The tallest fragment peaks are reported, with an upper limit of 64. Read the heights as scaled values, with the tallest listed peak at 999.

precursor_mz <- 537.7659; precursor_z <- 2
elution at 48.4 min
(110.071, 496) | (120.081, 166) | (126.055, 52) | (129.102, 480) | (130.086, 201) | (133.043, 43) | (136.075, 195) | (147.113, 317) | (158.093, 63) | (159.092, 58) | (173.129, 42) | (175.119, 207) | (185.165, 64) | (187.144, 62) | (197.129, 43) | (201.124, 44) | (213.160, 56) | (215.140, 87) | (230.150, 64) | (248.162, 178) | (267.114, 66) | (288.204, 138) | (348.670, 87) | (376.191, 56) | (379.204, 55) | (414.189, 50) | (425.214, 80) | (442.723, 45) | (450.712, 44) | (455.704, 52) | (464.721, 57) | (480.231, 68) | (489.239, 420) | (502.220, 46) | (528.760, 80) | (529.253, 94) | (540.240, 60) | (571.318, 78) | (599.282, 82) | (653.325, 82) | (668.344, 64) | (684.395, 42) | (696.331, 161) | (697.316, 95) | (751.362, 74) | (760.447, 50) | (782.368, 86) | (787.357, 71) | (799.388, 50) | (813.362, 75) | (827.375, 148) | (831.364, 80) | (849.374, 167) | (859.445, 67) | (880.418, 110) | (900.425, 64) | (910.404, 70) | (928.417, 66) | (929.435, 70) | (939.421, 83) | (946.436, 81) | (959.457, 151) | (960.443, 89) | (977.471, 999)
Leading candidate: PPSREEMTK
Conf.: 99%
Other contenders: none
Calculated monoisotopic mass: 1073.5175 Da
Mass error: -0.3 ppm
Bond coverage: 5 of 8
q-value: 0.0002
Measured neutral mass: 1073.517 Da
Residues the ladder does not order: S3-E6
Ion assignments:
(110.071, 496) = unknown | (120.081, 166) = unknown | (126.055, 52) = unknown | (129.102, 480) = y1-H2O | (130.086, 201) = y1-NH3 | (133.043, 43) = unknown | (136.075, 195) = unknown | (147.113, 317) = y1 | (158.093, 63) = unknown | (159.092, 58) = unknown | (173.129, 42) = unknown | (175.119, 207) = unknown | (185.165, 64) = unknown | (187.144, 62) = unknown | (197.129, 43) = unknown | (201.124, 44) = unknown | (213.160, 56) = unknown | (215.140, 87) = unknown | (230.150, 64) = y2-H2O | (248.162, 178) = y2 | (267.114, 66) = unknown | (288.204, 138) = unknown | (348.670, 87) = b6^2 | (376.191, 56) = unknown | (379.204, 55) = y3 | (414.189, 50) = b7^2 | (425.214, 80) = unknown | (442.723, 45) = unknown | (450.712, 44) = unknown | (455.704, 52) = b8-H2O^2 | (464.721, 57) = unknown | (480.231, 68) = y8-H2O^2 | (489.239, 420) = y8^2 | (502.220, 46) = unknown | (528.760, 80) = p-H2O^2 | (529.253, 94) = p-NH3^2 | (540.240, 60) = unknown | (571.318, 78) = unknown | (599.282, 82) = int(PSREE) | (653.325, 82) = unknown | (668.344, 64) = unknown | (684.395, 42) = unknown | (696.331, 161) = b6 | (697.316, 95) = unknown | (751.362, 74) = unknown | (760.447, 50) = unknown | (782.368, 86) = unknown | (787.357, 71) = unknown | (799.388, 50) = unknown | (813.362, 75) = unknown | (827.375, 148) = b7 | (831.364, 80) = unknown | (849.374, 167) = unknown | (859.445, 67) = unknown | (880.418, 110) = y7 | (900.425, 64) = a8 | (910.404, 70) = b8-H2O | (928.417, 66) = b8 | (929.435, 70) = unknown | (939.421, 83) = unknown | (946.436, 81) = unknown | (959.457, 151) = y8-H2O | (960.443, 89) = y8-NH3 | (977.471, 999) = y8

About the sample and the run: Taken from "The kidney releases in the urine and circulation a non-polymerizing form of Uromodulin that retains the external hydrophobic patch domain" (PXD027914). The material is from Homo sapiens. Proteins were digested with trypsin. Fragmentation was done with HCD.